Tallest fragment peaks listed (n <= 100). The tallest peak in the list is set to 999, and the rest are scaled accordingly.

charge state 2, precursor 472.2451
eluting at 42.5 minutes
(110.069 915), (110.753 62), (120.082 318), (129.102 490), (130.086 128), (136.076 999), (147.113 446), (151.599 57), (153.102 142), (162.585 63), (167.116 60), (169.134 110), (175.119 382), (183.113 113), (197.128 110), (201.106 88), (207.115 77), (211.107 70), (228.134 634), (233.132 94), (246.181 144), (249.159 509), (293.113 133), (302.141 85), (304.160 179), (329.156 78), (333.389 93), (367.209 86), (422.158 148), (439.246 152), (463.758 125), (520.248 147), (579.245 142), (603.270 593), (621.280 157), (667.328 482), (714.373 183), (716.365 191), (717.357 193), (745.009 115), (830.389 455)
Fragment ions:
175.119: y1 +R
304.160: y2 +E
603.270: y5 +PSD
302.141: y5^2
716.365: y6 +L
830.389: y7 +N
228.134: b2 +LN
211.107: b2-NH3
Best match: LNLPSDER (confident)
Chemical formula: C39H66N12O15; Calculated mass: 942.4771 Da; Cleavages seen: 5 of 7; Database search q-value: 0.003; Stretches of unproven order: P4-D6

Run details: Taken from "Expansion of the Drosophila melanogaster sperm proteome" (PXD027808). Sampled organism(s): Drosophila melanogaster. Recorded for this sample: strain: w1118; material: sperm from seminal vesicles; time: 7 days old; medium: cornmeal medium. Digested with trypsin. Measurements were performed with Q Exactive as the instrument.